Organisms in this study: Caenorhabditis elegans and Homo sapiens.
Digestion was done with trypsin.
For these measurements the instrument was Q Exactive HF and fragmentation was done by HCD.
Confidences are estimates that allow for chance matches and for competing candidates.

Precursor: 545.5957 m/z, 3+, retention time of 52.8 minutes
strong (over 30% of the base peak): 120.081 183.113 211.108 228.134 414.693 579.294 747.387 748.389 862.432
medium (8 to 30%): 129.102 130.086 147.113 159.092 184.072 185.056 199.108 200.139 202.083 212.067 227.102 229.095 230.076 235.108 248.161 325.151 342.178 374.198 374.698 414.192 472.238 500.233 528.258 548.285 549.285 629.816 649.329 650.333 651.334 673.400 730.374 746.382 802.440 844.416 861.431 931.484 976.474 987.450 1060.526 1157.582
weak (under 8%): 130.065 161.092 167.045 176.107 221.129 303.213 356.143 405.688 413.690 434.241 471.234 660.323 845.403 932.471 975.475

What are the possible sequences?
NDFTPEEEEQIRK (confidence 99%)

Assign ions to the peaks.
579.294 = y9 2+ | 120.081 = immonium F | 147.113 = y1 | 931.484 = y7 | 1157.582 = y9 | 200.139 = y3-NH3 2+ | 230.076 = b2 | 129.102 = y1-H2O | 202.083 = a2 | 1060.526 = y8 | 212.067 = b2-H2O | 673.400 = y5 | 130.086 = y1-NH3 | 802.440 = y6 | 629.816 = y10 2+ | 500.233 = int(EEQI) | 356.143 = int(PEE) | 303.213 = y2
Probably mixed in: LNNPTGGWTK, 2+, precursor 544.28. Ions: 228.134 = b2 | 248.161 = y2 | 342.178 = b3 | 434.241 = y3 | 548.285 = y5 | 649.329 = y6 | 746.382 = y7